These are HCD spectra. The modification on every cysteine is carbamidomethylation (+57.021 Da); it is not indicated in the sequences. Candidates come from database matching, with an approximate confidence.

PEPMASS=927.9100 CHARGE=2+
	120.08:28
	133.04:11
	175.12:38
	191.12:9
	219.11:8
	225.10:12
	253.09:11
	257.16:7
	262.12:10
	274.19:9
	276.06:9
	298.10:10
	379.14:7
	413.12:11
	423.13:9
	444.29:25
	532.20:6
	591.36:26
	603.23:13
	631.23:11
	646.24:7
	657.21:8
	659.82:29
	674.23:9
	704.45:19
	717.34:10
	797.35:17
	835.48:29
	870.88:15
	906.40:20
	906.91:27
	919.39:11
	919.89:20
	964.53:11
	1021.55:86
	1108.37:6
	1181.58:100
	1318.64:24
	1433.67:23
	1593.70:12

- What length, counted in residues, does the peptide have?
  15 residues in total.

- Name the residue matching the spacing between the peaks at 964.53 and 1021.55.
  With a residue mass of 57.02, glycine (G) matches the gap of 57.02.

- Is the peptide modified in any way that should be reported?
  Yes. To be listed: carbamylation on the N-terminus.

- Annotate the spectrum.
  175.12 (y1), 274.19 (y2), 444.29 (y4), 591.36 (y5), 704.45 (y6), 835.48 (y7), 964.53 (y8), 1021.55 (y9), 1181.58 (y10), 1318.64 (y11), 659.82 (y11++), 1433.67 (y12), 717.34 (y12++), 1593.70 (y13), 797.35 (y13++), 870.88 (y14++), 262.12 (b2), 674.23 (b5), 257.16 (y2-NH3), 646.24 (a5), 919.39 (p-NH3++), 225.10 (int. DH-CO), 253.09 (int. DH), 276.06 (int. CD), 298.10 (int. HC), 413.12 (int. CDH), 423.13 (int. FCD), 120.08 (imm. F), 133.04 (imm. C(cam)), 919.89 (p-NH3++ isotope)

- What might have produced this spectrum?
  [+43.0058]-AFCDHCGEMLFGLVR
ID confidence: 0.99

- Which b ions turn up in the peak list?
  b2 and b5.

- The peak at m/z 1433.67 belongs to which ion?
  m/z 1433.67 is identified as y12, representing the last 12 residues (DHCGEMLFGLVR), charge 1+.

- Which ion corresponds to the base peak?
  m/z: 1181.58 | Ion: y10 | Description: the last 10 residues (CGEMLFGLVR), charge 1+

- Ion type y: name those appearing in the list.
  y1, y2, y4, y5, y6, y7, y8, y9, y10, y11, y12, y13 and y14.